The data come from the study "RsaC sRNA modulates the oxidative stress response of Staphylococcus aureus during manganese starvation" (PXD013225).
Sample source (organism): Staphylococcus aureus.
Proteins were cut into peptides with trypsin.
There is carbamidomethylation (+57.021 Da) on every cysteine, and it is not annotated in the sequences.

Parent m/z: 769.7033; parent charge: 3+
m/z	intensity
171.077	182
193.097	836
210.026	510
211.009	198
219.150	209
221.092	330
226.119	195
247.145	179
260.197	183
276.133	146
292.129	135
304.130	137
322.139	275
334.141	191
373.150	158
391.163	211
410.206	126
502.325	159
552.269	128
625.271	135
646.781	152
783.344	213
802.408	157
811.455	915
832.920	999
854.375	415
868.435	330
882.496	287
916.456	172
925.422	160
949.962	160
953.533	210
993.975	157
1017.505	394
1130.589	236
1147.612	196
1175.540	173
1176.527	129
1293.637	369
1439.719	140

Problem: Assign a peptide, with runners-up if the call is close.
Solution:
* GYTSYAPQYEGHAAPPDEILK | firm, 99%

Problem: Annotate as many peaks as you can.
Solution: y15++ 832.920 | y7 811.455 | a2 193.097 | b2 221.092 | y16++ 868.435 | y8 882.496 | b3 322.139 | y11-NH3 1130.589 | b4-H2O 391.163 | y9 953.533 | y11 1147.612 | internal PQ 226.119 | y2 260.197 | y17++ 949.962 | y4 502.325 | y13 1439.719 | b3-H2O 304.130 | internal QY 292.129 | internal PPDEI 552.269

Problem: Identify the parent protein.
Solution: Carboxylesterase (LB359_14620, A0AAW4YBK8), residues 42 to 62 (shared; other genes: 1).